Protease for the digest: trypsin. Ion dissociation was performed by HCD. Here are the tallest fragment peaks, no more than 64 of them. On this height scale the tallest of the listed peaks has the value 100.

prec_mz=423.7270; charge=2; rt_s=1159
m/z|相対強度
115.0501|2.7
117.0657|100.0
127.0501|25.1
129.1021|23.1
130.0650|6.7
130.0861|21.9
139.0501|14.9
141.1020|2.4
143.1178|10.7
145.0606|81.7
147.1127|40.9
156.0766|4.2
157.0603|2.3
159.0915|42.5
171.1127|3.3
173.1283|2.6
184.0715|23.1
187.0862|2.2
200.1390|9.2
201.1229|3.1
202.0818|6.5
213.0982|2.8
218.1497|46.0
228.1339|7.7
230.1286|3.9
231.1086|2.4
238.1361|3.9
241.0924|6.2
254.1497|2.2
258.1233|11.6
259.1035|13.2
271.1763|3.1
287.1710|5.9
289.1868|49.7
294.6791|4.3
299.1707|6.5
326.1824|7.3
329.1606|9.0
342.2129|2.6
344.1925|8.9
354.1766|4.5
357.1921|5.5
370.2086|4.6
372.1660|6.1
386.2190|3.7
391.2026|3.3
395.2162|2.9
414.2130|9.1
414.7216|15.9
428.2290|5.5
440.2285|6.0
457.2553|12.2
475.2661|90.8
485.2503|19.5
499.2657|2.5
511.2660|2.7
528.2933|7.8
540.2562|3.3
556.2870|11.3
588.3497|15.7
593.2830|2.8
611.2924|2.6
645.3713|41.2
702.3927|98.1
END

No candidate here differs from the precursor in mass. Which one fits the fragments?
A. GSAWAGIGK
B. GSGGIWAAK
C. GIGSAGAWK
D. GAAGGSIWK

GSGGIWAAK, option B.

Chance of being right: 99%
Explained peaks:
m/z 115.0501: GG internal
m/z 117.0657: a2
m/z 127.0501: b2-H2O
m/z 129.1021: y1-H2O
m/z 130.0861: y1-NH3
m/z 143.1178: GI-CO internal
m/z 145.0606: b2
m/z 147.1127: y1
m/z 159.0915: immonium W
m/z 171.1127: GI internal
m/z 184.0715: b3-H2O
m/z 200.1390: y2-H2O
m/z 201.1229: y2-NH3
m/z 202.0818: b3
m/z 218.1497: y2
m/z 228.1339: GGI internal
m/z 230.1286: WA-CO internal
m/z 231.1086: a4
m/z 238.1361: y4(2+)
m/z 241.0924: b4-H2O
m/z 258.1233: WA internal
m/z 259.1035: b4
m/z 271.1763: y3-H2O
m/z 289.1868: y3
m/z 294.6791: y5(2+)
m/z 329.1606: WAA internal
m/z 354.1766: b5-H2O
m/z 357.1921: GIW internal
m/z 395.2162: y8(2+)
m/z 414.2130: GGIW internal
m/z 414.7216: parent-H2O(2+)
m/z 428.2290: GIWA internal
m/z 457.2553: y4-H2O
m/z 475.2661: y4
m/z 540.2562: b6-H2O
m/z 588.3497: y5
m/z 611.2924: b7-H2O
m/z 645.3713: y6
m/z 702.3927: y7